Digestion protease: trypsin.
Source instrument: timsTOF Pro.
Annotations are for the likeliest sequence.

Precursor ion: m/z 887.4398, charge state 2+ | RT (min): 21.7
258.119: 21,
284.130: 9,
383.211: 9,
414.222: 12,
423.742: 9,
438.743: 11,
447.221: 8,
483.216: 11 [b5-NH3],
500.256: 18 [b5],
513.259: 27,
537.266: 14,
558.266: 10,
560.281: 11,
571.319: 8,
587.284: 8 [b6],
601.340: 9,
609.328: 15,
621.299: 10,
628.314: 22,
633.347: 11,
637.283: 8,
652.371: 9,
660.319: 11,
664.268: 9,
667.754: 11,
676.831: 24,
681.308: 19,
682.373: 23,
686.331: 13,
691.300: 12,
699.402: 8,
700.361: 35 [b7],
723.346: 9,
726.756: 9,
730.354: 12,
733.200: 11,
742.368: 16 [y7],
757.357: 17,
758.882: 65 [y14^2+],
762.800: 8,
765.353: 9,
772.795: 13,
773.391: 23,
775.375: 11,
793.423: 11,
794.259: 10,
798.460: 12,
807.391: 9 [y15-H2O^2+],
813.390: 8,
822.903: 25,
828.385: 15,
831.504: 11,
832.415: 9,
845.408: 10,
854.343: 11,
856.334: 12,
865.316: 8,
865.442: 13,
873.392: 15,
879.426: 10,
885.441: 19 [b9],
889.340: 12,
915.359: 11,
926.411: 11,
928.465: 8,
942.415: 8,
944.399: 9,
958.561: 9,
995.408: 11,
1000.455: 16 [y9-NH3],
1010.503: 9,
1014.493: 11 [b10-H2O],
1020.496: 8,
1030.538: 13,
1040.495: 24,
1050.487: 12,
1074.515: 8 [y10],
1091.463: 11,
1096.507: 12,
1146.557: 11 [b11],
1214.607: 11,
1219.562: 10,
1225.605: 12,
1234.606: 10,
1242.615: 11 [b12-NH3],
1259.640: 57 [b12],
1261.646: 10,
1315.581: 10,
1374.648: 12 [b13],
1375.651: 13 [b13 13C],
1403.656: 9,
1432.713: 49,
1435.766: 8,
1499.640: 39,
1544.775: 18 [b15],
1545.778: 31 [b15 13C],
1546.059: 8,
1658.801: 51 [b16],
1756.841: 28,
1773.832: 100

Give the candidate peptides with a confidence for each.
AADNKSLGQFNLDGINP
Posterior probability: 0.99

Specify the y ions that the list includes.
y7, y10 and y14.